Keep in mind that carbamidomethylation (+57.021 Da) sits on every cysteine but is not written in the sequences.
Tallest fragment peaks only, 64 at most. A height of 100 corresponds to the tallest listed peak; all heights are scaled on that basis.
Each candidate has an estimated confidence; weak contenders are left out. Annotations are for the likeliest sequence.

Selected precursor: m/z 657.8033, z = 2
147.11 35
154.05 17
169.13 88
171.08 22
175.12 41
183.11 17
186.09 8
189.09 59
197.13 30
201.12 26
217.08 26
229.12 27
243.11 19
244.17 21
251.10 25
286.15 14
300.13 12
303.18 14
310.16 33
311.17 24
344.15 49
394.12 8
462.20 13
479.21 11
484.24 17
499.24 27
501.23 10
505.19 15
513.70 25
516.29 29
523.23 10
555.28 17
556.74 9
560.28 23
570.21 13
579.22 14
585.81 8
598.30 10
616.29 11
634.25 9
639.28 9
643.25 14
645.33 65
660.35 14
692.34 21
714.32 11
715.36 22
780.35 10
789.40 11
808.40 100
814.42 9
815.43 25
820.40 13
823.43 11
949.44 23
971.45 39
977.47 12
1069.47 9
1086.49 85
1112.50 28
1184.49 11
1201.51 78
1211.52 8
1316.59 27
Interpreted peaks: y6 at 808.40, y8 at 1086.49, y9 at 1201.51, y5 at 645.33, b3 at 344.15, y1 at 175.12, y7 at 971.45, y4 at 516.29, b2 at 229.12, a2 at 201.12, y2 at 303.18, y2-NH3 at 286.15, y9-NH3 at 1184.49, y8-NH3 at 1069.47, internal-DDY at 394.12
Assignment: IDDYYENVQR (99%)
Calculated mass: 1313.5888 Da; Error: +2.5 ppm; Matched intensity: 39%; Bonds covered: 8 of 9; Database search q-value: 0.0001; Precursor neutral mass: 1313.592 Da

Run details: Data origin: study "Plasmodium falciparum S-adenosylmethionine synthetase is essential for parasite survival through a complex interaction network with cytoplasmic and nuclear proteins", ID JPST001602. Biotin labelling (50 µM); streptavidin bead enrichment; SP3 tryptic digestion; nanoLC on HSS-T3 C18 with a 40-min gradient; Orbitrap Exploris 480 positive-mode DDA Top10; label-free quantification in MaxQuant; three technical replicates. Sample details: organism: Plasmodium falciparum; strain: NF54; extract: streptavidin pull-down of biotinylated proteins; method: nanoLC-MS/MS Orbitrap Exploris 480 DDA positive mode. Peptides were generated by digestion with trypsin. The fragmentation method was HCD.